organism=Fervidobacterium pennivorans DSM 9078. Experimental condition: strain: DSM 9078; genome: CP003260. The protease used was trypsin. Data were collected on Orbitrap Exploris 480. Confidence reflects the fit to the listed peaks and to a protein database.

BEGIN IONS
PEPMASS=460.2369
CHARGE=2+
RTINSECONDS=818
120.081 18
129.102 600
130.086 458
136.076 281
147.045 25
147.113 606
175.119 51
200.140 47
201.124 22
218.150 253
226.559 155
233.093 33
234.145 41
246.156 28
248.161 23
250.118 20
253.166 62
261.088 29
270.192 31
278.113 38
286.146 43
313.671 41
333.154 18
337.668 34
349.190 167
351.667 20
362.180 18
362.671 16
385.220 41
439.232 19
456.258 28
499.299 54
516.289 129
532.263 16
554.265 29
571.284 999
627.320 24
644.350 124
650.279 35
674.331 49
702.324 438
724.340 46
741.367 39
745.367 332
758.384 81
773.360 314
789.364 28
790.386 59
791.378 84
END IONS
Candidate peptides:
  IRDADMAK: confident
Modifications: none | Elemental formula: C37H66N12O13S | Monoisotopic mass: 918.4593 Da | Precursor error: -0.1 ppm | Bonds covered: 6 of 7 | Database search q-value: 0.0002 | Measured neutral mass: 918.459 Da | Residues whose order the peaks leave open: I1-R2
Fragment annotation:
y1 147.113
y2 218.150
y3 349.190
y6 650.279
b2 270.192
b3 385.220
b4 456.258
b5 571.284
b5^2 286.146
b6 702.324
b6^2 351.667
b7 773.360
y1-18 129.102
y1-17 130.086
y2-18 200.140
y2-17 201.124
y7-17 789.364
b2-17 253.166
b4-17 439.232
a6 674.331
a7 745.367